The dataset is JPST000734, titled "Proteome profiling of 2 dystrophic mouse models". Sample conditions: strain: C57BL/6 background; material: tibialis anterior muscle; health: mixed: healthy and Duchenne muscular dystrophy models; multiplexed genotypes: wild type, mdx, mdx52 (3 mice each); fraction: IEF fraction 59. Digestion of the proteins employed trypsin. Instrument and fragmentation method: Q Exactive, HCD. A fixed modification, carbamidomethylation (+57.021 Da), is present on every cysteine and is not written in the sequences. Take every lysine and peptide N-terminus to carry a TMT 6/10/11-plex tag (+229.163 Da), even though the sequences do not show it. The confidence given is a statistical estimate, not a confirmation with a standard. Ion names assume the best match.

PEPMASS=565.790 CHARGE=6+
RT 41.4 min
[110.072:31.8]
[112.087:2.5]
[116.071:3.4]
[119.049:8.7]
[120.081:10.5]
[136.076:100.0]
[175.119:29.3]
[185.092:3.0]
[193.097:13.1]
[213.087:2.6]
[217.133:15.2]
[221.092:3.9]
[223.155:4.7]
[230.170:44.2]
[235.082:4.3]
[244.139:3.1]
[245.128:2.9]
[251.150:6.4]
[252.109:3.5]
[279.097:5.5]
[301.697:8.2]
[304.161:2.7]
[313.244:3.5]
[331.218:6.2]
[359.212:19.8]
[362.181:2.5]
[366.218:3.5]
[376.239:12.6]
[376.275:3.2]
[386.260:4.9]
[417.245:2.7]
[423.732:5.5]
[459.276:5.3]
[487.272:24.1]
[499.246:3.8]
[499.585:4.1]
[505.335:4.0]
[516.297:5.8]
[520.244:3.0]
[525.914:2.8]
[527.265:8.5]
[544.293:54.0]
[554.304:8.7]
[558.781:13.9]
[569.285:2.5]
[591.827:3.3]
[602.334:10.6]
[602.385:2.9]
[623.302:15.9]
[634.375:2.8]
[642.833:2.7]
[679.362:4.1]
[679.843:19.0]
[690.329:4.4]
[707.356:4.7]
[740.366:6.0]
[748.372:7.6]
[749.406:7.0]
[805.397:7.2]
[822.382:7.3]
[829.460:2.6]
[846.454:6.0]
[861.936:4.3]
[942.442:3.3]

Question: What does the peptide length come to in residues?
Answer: 24 residues long.

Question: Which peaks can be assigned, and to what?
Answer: 175.119 y(1), 304.161 y(2), 417.245 y(3), 554.304 y(4), 740.366 y(6), 558.781 y(9)++, 623.302 y(10)++, 679.843 y(11)++, 748.372 y(12)++, 499.246 y(12)+++, 805.397 y(13)++, 861.936 y(14)++, 359.212 b(1), 487.272 b(2), 544.293 b(3), 707.356 b(4), 822.382 b(5), 527.265 b(3)-NH3, 690.329 b(4)-NH3, 331.218 a(1), 459.276 a(2), 516.297 a(3), 679.362 a(4), 185.092 int. DP-CO, 193.097 int. GY-CO, 213.087 int. DP, 217.133 int. PF-CO, 221.092 int. GY, 223.155 int. HL-CO, 245.128 int. PF, 251.150 int. HL, 252.109 int. NH, 279.097 int. YD, 505.335 int. FK, 602.334 int. KED, 602.385 int. PFK, 634.375 int. FKE, 749.406 int. FKED, 846.454 int. PFKED, 110.072 H immonium, 112.087 R-NH3 immonium, 120.081 F immonium, 136.076 Y immonium, 230.170 tag ion, 499.585 y(12)+++ 13C

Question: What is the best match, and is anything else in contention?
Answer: EQGYDPFKEDLNHLEGYRGEHLER
Confidence: secure

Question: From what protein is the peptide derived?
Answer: Nucleotide triphosphate diphosphatase NUDT15 (Nudt15, Q8BG93), residues 142 to 165.

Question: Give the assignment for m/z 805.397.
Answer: The peak at m/z 805.397 is y(13)++: the last 13 residues (NHLEGYRGEHLER), charge 2+.

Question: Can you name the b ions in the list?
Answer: b1, b2, b3, b4 and b5.